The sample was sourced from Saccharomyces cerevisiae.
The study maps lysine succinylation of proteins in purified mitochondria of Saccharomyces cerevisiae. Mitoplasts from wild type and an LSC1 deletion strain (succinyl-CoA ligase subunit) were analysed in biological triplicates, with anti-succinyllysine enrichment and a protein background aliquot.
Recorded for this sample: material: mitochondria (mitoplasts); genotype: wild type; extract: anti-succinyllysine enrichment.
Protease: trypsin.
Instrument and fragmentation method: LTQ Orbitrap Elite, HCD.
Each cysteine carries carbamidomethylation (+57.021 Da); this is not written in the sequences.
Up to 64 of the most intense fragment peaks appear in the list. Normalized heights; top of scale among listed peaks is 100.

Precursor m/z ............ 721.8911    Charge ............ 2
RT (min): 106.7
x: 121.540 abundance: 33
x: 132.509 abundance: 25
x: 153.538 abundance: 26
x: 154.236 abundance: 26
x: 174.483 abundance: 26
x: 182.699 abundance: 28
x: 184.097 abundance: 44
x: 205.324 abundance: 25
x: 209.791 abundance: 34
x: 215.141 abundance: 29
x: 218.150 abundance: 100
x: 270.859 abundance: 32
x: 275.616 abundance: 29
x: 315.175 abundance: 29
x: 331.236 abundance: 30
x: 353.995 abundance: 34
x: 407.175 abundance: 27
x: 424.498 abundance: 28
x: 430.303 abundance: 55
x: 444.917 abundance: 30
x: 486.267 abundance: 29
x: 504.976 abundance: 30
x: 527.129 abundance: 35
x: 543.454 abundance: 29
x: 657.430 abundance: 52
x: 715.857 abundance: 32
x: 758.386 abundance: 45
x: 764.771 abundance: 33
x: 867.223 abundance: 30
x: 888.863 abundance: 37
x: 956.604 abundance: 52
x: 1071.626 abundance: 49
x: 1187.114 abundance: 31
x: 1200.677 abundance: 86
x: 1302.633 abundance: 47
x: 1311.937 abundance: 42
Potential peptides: {"ELEDAK[+100.0160]NIVIAK": "90%"}
Modifications: succinylation on K6
Molecular formula: C63H107N15O23
Monoisotopic mass: 1441.7664 Da
Backbone bonds with an ion: 4 of 11
Protein match: ATP-dependent RNA helicase MSS116, mitochondrial (MSS116, P15424)
Position in protein: 490-501
Taxon: Saccharomyces cerevisiae
Precursor neutral mass: 1441.768 Da
Fragment annotation: 215.141: a2+, 218.150: y2+, 331.236: y3+, 430.303: y4+, 657.430: y6+